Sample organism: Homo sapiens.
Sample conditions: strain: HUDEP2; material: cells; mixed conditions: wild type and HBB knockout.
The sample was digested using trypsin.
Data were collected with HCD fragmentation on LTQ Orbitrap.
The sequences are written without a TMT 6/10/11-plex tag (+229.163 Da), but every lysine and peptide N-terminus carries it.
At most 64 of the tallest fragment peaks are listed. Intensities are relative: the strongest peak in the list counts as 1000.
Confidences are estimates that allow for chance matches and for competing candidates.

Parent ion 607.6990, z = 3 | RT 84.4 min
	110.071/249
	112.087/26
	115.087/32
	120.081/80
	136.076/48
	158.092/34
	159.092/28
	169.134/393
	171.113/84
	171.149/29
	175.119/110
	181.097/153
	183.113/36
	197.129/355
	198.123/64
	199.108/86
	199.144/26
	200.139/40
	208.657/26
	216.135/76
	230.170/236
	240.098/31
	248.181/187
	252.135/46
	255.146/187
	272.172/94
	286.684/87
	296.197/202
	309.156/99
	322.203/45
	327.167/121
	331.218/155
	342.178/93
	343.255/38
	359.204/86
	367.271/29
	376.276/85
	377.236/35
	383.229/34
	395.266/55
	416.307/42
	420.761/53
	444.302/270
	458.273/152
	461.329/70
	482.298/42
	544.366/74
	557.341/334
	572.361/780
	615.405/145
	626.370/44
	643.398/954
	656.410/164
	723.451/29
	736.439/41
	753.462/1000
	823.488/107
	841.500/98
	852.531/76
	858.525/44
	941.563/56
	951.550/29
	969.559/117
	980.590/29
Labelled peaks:
175.119  y1 +R
272.172  y2 +P
359.204  y3 +S
458.273  y4 +V
557.341  y5 +V
656.410  y6 +V
753.462  y7 +P
377.236  y7++
852.531  y8 +V
980.590  y9 +Q
331.218  b1 +T
444.302  b2 +I
572.361  b3 +Q
643.398  b4 +A
841.500  b6 +PT
969.559  b7 +Q
158.092  y1-NH3
255.146  y2-NH3
342.178  y3-NH3
736.439  y7-NH3
626.370  b4-NH3
823.488  b6-H2O
951.550  b7-H2O
416.307  a2
544.366  a3
615.405  a4
941.563  a7
169.134  internal-VP-CO
171.113  internal-PT-CO
171.149  internal-VV-CO
181.097  internal-PT-H2O
197.129  internal-VP
199.108  internal-PT
199.144  internal-VV
296.197  internal-VPV
309.156  internal-PTQ-H2O
327.167  internal-PTQ
383.229  internal-VVSP
395.266  internal-VPVV
482.298  internal-PVVVS
112.087  R-NH3 immonium
230.170  cleaved tag
Leading candidate: TIQAPTQVPVVVSPR, high, 99%
PTMs: only the fixed ones | Calculated mass: 1820.0723 Da | Mass error: +1.6 ppm | Cleavages seen: 13 of 14 | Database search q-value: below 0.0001 | From protein: ETS-related transcription factor Elf-1 (ELF1, P32519) | Taxon: Homo sapiens | Residues whose order the peaks leave open: P5-T6